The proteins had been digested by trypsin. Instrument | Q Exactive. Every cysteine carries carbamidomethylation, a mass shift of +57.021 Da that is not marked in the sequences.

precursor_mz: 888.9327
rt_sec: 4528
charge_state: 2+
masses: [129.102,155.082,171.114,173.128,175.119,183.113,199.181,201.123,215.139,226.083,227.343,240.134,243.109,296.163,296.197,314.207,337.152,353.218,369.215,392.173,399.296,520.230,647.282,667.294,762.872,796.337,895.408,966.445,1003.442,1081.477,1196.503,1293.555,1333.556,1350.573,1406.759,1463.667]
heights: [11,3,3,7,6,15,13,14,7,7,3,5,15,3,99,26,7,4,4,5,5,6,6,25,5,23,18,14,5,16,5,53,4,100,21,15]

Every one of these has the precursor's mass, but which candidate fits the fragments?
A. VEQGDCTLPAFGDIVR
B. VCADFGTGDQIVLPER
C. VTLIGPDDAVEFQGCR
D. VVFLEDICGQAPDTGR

C; VTLIGPDDAVEFQGCR.

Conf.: secure
Labelled peaks: internal GP at 155.082; internal IG at 171.114; a2 at 173.128; y1 at 175.119; b2-H2O at 183.113; b2 at 201.123; internal TL at 215.139; b3-H2O at 296.197; b3 at 314.207; y3 at 392.173; y4 at 520.230; y11(2+) at 647.282; y5 at 667.294; y6 at 796.337; y7 at 895.408; y8 at 966.445; y9 at 1081.477; y10 at 1196.503; y11 at 1293.555; y12-NH3 at 1333.556; y12 at 1350.573; y13 at 1463.667